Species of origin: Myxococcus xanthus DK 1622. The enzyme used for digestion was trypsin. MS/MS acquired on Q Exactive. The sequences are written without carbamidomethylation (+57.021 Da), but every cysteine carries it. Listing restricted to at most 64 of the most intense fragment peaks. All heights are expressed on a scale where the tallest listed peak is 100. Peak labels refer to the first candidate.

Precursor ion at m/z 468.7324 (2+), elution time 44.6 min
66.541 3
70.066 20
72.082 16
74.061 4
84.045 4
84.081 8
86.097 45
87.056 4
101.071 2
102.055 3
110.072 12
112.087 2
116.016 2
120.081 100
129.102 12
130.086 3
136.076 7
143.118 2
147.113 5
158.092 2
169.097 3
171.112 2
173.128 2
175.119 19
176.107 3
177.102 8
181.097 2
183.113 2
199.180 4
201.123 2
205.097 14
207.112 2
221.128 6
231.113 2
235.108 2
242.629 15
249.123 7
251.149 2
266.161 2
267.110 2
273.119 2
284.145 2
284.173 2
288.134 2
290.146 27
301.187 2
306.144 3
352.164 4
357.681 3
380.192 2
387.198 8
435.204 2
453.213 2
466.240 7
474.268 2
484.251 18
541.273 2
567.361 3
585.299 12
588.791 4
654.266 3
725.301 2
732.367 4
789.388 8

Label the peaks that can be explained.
[(175.12, "y(1) +R"), (290.15, "y(2) +N(deam)"), (387.20, "y(3) +P"), (484.25, "y(4) +P"), (242.63, "y(4)^2+"), (585.30, "y(5) +T"), (732.37, "y(6) +F"), (789.39, "y(7) +G"), (205.10, "b(2) +FG"), (352.16, "b(3) +F"), (453.21, "b(4) +T"), (158.09, "y(1)-17"), (273.12, "y(2)-17"), (466.24, "y(4)-18"), (284.15, "y(5)-18^2+"), (357.68, "y(6)-18^2+"), (435.20, "b(4)-18"), (177.10, "a(2)"), (221.13, "int(FT-28)"), (231.11, "int(FT-18)"), (249.12, "int(FT)"), (288.13, "int(GFT-18)"), (306.14, "int(GFT)"), (70.07, "P immonium"), (74.06, "T immonium"), (112.09, "R-17 immonium"), (120.08, "F immonium")]

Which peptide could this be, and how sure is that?
FGFTPPN(deam)R, very high

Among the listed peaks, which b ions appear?
b2, b3 and b4.

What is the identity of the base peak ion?
m/z 120.081 is identified as F immonium, representing the immonium ion of phenylalanine.

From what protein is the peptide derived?
Large ribosomal subunit protein uL15 (rplO, Q1D756), residues 65 to 72.

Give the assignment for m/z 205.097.
m/z 205.097 is identified as b(2), representing the first 2 residues (FG), charge 1+.